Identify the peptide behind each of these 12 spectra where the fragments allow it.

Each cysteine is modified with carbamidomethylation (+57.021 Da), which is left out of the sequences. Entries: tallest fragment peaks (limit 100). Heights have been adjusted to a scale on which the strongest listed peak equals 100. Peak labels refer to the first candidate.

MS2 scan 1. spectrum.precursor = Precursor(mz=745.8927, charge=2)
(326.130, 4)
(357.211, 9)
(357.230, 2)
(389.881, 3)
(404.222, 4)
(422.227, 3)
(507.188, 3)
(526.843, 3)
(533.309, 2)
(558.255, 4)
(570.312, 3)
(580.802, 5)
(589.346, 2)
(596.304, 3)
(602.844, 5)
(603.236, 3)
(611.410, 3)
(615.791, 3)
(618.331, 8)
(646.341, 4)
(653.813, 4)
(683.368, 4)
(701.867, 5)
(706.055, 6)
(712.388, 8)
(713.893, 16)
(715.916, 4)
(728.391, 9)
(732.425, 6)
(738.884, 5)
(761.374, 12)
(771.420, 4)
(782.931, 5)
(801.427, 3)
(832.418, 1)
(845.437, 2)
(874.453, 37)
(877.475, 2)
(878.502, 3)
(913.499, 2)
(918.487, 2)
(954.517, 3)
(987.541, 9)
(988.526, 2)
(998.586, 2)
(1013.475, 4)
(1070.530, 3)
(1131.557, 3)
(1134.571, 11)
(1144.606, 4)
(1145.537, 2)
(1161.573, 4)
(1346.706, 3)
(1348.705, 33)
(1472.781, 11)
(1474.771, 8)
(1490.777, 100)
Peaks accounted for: 357.211 = b3 | 646.341 = y6 | 701.867 = y12-NH3^2 | 713.893 = parent-CH4SO^2 | 761.374 = y7 | 845.437 = b7 | 874.453 = y8 | 987.541 = y9 | 1134.571 = y10 | 1144.606 = b10 | 1348.705 = y11 | 1490.777 = parent
Candidates:
* AAK[hydroxyisobutyryl]M[Oxidation]LLDGEIEAK (90%)

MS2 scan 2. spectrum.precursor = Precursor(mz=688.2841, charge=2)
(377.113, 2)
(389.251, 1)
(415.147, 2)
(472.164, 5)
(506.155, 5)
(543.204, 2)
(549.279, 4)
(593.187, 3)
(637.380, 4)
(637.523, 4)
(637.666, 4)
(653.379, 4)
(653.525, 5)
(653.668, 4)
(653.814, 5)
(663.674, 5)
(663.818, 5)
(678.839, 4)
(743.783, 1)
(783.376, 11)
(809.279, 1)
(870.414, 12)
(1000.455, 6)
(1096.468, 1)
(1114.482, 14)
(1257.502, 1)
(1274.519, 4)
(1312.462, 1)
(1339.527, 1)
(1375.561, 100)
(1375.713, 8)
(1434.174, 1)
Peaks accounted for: 377.113 = b3 | 389.251 = y2 | 506.155 = b4 | 549.279 = y3 | 593.187 = b5 | 783.376 = y5 | 809.279 = b7-H2O | 870.414 = y6 | 1096.468 = y8-H2O | 1114.482 = y8 | 1274.519 = y9 | 1375.561 = parent
Candidates:
* TCDESSFCK[hydroxyisobutyryl]R (90%)

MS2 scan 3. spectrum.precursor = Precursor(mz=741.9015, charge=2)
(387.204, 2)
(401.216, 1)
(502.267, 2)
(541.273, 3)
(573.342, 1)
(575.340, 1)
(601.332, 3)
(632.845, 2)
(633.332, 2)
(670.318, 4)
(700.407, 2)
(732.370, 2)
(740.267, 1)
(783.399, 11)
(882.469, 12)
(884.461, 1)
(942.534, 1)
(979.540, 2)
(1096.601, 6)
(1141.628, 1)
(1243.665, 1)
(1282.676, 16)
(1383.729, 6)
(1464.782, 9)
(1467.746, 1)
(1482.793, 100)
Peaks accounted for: 387.204 = b3 | 502.267 = int TWK[hydroxyisobutyryl] | 541.273 = y5 | 573.342 = a4 | 601.332 = b4 | 632.845 = y10-H2O^2 | 633.332 = y10-NH3^2 | 670.318 = y6 | 700.407 = b5 | 783.399 = y7 | 882.469 = y8 | 942.534 = b7 | 1096.601 = y9 | 1282.676 = y10 | 1383.729 = y11 | 1482.793 = parent
Candidates:
* VTWK[hydroxyisobutyryl]VLEGHAEK (90%)

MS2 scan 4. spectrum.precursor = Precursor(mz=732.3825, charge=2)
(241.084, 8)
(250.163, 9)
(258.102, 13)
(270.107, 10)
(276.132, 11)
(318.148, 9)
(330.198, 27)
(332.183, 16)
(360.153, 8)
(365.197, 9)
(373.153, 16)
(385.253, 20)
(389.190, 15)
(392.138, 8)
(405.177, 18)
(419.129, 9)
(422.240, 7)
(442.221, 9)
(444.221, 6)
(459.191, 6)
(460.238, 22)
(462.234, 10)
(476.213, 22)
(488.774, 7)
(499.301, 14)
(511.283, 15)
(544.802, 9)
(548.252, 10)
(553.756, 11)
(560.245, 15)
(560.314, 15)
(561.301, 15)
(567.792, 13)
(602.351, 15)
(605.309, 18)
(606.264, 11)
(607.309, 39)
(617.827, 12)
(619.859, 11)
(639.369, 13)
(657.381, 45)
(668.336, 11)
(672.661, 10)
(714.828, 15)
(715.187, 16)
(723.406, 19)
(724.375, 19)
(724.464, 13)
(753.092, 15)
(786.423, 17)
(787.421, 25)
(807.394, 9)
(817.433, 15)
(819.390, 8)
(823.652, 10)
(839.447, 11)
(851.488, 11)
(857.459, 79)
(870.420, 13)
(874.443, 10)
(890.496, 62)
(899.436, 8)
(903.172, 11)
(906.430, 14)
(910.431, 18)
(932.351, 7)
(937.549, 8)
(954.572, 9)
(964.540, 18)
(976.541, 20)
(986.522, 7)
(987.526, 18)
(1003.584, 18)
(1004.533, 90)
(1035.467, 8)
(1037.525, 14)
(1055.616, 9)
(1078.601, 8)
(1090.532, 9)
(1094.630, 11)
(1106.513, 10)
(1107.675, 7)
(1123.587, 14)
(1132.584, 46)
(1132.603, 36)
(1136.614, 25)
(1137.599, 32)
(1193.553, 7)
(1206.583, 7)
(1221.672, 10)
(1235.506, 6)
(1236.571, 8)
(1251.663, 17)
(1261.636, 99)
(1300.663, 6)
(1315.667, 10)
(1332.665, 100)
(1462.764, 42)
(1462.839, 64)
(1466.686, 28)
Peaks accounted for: 332.183 = y3 | 405.177 = int FQE | 442.221 = y4-H2O | 460.238 = y4 | 476.213 = int EAFQ | 607.309 = y5 | 639.369 = b5-H2O | 657.381 = b5 | 786.423 = b6 | 807.394 = y7 | 839.447 = b7-H2O | 857.459 = b7 | 986.522 = b8-H2O | 1004.533 = b8 | 1090.532 = y9-H2O | 1132.584 = b9 | 1261.636 = b10 | 1332.665 = b11
Candidates:
* LIESK[hydroxyisobutyryl]EAFQEAL (90%)

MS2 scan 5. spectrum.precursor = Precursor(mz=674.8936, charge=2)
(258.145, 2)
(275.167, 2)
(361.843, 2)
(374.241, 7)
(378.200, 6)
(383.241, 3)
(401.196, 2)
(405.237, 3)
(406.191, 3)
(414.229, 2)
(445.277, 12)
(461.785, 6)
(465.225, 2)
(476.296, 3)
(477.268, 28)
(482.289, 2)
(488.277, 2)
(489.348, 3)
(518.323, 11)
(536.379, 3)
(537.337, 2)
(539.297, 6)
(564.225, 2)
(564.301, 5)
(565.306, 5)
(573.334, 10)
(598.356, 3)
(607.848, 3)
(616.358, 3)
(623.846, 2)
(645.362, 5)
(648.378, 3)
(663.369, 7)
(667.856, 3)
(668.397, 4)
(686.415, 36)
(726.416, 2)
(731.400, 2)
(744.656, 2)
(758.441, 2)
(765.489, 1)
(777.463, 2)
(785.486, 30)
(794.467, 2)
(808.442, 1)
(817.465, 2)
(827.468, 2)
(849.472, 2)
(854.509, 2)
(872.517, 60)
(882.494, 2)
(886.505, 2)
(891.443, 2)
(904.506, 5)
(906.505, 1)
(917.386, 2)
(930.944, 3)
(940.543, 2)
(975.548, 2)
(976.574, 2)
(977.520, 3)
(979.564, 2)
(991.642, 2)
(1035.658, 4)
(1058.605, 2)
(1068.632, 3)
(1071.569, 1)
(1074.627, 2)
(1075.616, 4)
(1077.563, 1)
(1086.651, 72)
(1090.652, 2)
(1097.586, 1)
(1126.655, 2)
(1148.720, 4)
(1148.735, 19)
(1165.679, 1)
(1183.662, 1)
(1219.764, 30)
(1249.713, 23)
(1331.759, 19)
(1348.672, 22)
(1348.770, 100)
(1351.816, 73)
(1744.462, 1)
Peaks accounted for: 258.145 = y2-NH3 | 275.167 = y2 | 374.241 = y3 | 378.200 = int YK[hydroxyisobutyryl] | 445.277 = y4 | 477.268 = b3 | 488.277 = b8^2 | 564.301 = b4 | 573.334 = y5 | 616.358 = y10-H2O^2 | 645.362 = b5-H2O | 663.369 = b5 | 686.415 = y6 | 758.441 = b6-H2O | 785.486 = y7 | 854.509 = y8-H2O | 872.517 = y8 | 886.505 = b7-H2O | 904.506 = b7 | 975.548 = b8 | 1068.632 = y9-H2O | 1074.627 = b9 | 1086.651 = y9 | 1249.713 = y10
Candidates:
* VYK[hydroxyisobutyryl]SVIQAVQK (90%)

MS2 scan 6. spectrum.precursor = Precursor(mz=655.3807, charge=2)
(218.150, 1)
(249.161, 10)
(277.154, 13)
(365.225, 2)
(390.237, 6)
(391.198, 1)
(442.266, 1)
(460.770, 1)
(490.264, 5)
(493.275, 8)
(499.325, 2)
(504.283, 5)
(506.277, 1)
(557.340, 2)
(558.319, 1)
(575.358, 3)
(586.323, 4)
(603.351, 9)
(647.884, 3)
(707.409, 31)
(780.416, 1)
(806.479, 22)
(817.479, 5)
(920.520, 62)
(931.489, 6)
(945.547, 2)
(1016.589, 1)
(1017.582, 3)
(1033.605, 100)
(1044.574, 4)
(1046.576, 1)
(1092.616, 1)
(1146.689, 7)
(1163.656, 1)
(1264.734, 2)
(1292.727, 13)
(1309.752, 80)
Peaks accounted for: 218.150 = y2 | 249.161 = a2 | 277.154 = b2 | 365.225 = y3 | 390.237 = b3 | 442.266 = int VK[hydroxyisobutyryl]Q | 460.770 = y7^2 | 490.264 = int K[hydroxyisobutyryl]QF | 493.275 = y4 | 504.283 = b4 | 575.358 = a5 | 586.323 = b5-NH3 | 603.351 = b5 | 707.409 = y5 | 806.479 = y6 | 817.479 = b6 | 920.520 = y7 | 945.547 = b7 | 1016.589 = y8-NH3 | 1033.605 = y8 | 1092.616 = b8 | 1146.689 = y9 | 1163.656 = b9 | 1309.752 = parent
Candidates:
* YIINVK[hydroxyisobutyryl]QFAK (90%)

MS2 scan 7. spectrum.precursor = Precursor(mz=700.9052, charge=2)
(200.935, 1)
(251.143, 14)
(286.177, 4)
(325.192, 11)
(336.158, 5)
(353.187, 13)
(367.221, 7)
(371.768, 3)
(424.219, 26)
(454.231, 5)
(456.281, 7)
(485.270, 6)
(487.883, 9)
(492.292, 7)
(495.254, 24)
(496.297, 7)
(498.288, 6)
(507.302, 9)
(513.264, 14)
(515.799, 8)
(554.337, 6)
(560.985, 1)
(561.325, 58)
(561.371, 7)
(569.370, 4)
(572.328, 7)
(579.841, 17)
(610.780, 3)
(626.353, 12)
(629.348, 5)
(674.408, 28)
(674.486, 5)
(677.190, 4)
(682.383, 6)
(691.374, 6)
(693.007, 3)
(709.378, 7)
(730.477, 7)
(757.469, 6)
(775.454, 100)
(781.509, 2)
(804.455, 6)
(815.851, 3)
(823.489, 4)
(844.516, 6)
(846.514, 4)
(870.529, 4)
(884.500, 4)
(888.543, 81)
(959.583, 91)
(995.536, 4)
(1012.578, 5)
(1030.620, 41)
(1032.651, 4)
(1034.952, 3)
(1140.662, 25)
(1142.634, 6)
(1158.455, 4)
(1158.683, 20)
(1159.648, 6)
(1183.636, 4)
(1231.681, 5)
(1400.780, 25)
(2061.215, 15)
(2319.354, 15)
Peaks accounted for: 286.177 = int AK[hydroxyisobutyryl] | 353.187 = b3-H2O | 424.219 = b4-H2O | 485.270 = a5 | 495.254 = b5-H2O | 507.302 = y9-NH3^2 | 513.264 = b5 | 561.325 = y4 | 579.841 = y10^2 | 626.353 = b6 | 674.408 = y5 | 709.378 = b7-H2O | 775.454 = y6 | 870.529 = y7-H2O | 888.543 = y7 | 959.583 = y8 | 1030.620 = y9 | 1140.662 = y10-H2O | 1158.683 = y10
Candidates:
* EIQAALTLAK[hydroxyisobutyryl]EK (60%)
* EIQAALTLAKEK[hydroxyisobutyryl] (30%)
The doubt is over which residue is modified.

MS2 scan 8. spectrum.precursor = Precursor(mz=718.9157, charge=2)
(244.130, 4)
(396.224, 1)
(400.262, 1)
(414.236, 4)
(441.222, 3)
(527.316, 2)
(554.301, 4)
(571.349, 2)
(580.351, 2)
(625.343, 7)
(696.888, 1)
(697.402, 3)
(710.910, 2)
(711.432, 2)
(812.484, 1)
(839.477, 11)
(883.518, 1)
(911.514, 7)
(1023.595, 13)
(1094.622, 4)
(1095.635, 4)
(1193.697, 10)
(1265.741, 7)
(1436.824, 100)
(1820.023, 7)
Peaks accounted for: 244.130 = b3 | 396.224 = b5-H2O | 414.236 = b5 | 441.222 = y3 | 527.316 = b6 | 554.301 = y4 | 580.351 = b7-H2O | 625.343 = y5 | 812.484 = b8 | 839.477 = y6 | 883.518 = b9 | 1023.595 = y8 | 1094.622 = y9 | 1095.635 = y9 isotope | 1193.697 = y10 | 1436.824 = parent
Candidates:
* TAAVALAK[hydroxyisobutyryl]AIHER (90%)

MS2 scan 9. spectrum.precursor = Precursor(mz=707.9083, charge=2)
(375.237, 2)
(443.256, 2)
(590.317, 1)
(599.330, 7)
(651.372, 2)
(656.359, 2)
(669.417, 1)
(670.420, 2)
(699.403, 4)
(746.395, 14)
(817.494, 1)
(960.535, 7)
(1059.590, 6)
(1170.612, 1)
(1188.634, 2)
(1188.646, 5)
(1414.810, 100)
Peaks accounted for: 375.237 = y3 | 443.256 = b7-H2O^2 | 590.317 = int EVK[hydroxyisobutyryl]F | 599.330 = y5 | 651.372 = y10^2 | 669.417 = b5 | 699.403 = parent-NH3^2 | 746.395 = y6 | 960.535 = y7 | 1059.590 = y8 | 1170.612 = y9-H2O | 1188.634 = y9 | 1414.810 = parent
Candidates:
* LIEVK[hydroxyisobutyryl]FSHLSR (90%)

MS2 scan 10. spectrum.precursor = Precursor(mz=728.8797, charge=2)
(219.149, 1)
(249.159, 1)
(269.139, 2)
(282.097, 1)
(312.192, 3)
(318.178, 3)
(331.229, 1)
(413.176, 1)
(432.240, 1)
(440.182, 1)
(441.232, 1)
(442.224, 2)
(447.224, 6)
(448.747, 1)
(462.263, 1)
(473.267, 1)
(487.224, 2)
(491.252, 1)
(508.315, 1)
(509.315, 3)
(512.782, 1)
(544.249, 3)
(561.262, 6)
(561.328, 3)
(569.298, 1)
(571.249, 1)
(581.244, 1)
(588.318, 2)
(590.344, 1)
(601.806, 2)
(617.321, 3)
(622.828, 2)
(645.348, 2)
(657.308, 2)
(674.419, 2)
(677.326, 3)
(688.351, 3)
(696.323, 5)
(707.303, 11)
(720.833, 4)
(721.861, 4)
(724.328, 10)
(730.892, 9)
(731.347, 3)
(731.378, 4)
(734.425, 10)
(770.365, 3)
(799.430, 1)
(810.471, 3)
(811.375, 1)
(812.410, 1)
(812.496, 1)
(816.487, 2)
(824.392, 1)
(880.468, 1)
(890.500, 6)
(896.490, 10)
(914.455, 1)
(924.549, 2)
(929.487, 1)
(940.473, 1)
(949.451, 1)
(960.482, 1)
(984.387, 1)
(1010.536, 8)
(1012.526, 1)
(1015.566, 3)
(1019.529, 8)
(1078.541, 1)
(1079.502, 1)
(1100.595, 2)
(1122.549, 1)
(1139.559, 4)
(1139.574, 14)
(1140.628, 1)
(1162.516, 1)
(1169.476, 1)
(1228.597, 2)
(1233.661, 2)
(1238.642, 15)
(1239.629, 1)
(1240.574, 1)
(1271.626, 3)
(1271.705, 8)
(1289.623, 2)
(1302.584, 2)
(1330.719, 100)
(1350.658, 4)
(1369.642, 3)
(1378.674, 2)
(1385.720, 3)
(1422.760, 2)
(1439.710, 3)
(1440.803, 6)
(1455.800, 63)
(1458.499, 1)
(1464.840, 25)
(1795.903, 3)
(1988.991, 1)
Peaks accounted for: 318.178 = b3 | 447.224 = b4 | 448.747 = y6^2 | 508.315 = y3 | 544.249 = b5-NH3 | 561.262 = b5 | 707.303 = b6-NH3 | 724.328 = b6 | 896.490 = y6 | 949.451 = b8 | 1010.536 = y7 | 1079.502 = b9-NH3 | 1122.549 = y8-NH3 | 1139.574 = y8 | 1238.642 = y9 | 1385.720 = y10
Candidates:
* AFVENYPQFK[hydroxyisobutyryl]K (70%)
* AFVENYPQFKK[hydroxyisobutyryl] (20%)
The doubt is over which residue is modified.

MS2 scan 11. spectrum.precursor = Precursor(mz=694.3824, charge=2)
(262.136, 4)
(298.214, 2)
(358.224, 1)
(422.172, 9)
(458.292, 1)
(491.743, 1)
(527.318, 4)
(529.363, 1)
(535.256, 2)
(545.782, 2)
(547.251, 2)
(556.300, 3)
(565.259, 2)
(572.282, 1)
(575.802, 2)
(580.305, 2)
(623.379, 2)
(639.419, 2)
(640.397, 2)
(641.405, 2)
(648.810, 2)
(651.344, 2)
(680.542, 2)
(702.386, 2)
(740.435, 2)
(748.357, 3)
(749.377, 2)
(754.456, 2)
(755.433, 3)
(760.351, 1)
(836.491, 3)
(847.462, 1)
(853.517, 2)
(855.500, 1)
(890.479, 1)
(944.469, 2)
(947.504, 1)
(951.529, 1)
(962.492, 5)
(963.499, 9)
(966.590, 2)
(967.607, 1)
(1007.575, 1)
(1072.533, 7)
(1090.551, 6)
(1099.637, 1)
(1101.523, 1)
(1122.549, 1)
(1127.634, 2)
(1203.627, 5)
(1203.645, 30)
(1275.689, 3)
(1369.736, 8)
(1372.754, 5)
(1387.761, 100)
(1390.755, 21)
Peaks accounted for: 262.136 = y2 | 298.214 = b3 | 422.172 = y3 | 527.318 = int ALQK[hydroxyisobutyryl] | 535.256 = y4 | 545.782 = y8^2 | 623.379 = b5-NH3 | 640.397 = b5 | 748.357 = y6 | 754.456 = b6 | 836.491 = b7-NH3 | 853.517 = b7 | 944.469 = y7-H2O | 962.492 = y7 | 966.590 = b8 | 1072.533 = y8-H2O | 1090.551 = y8 | 1203.645 = y9 | 1387.761 = parent
Candidates:
* LALQK[hydroxyisobutyryl]NVICDK (90%)

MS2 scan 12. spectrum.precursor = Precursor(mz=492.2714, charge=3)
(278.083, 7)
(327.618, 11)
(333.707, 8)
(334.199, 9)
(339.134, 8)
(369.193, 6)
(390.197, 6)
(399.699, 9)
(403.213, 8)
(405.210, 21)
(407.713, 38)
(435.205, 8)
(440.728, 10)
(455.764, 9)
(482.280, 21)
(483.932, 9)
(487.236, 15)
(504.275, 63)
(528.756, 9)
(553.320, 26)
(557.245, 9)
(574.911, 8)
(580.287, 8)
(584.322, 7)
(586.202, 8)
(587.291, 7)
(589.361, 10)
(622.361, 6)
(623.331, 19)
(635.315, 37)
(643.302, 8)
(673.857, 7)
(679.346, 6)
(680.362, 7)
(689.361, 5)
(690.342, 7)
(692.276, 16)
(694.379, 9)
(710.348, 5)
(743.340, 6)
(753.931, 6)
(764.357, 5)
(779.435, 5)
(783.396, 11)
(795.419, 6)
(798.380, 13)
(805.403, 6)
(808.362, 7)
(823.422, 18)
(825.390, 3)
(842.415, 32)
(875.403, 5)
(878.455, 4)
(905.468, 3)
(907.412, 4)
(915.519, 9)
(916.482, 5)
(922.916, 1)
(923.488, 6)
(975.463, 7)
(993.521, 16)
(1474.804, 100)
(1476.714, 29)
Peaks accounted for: 369.193 = y3 | 403.213 = b6-H2O^2 | 482.280 = y4 | 553.320 = y5 | 623.331 = y10^2 | 673.857 = y11^2 | 795.419 = a6 | 805.403 = b6-H2O | 823.422 = b6 | 905.468 = b7-NH3 | 993.521 = b8 | 1474.804 = parent
Candidates:
* KTYDK[hydroxyisobutyryl]TVALGHR (90%)

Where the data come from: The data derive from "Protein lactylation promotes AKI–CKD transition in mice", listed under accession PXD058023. This one is from Mus musculus. The digest was prepared with trypsin. Measured on timsTOF Pro. Fragments with a clear isotope pattern were recalculated as singly charged ions.